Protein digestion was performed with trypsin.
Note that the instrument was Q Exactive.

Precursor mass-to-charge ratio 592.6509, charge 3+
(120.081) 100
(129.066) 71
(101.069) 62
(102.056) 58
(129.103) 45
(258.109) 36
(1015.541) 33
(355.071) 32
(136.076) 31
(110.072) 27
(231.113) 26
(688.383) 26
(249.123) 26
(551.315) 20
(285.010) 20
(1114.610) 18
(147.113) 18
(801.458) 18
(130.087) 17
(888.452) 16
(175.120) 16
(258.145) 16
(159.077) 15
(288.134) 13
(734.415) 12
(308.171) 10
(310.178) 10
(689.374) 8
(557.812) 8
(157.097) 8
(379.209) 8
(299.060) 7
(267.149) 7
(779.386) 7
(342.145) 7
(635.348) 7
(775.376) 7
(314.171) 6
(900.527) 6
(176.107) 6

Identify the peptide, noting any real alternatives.
GAEFTGVVDVLHGIAYK
Match probability: 0.99

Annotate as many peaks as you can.
101.069,a_2
102.056,imm. E
110.072,imm. H
120.081,imm. F
129.066,b_2
129.103,y_1-H2O
130.087,y_1-NH3
136.076,imm. Y
147.113,y_1
157.097,internal GV
159.077,internal TG
231.113,internal FT-H2O
249.123,internal FT
258.109,b_3
258.145,internal TGV
308.171,internal LHG
310.178,y_2
314.171,internal VVD
379.209,internal HGIA
551.315,y_5
557.812,y_10^2
688.383,y_6
689.374,b_14-H2O^2
801.458,y_7
900.527,y_8
1015.541,y_9
1114.610,y_10

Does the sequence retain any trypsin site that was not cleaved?
It has none.

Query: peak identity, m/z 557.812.
At m/z 557.812: y_10^2, corresponding to the last 10 residues (VDVLHGIAYK), charge 2+.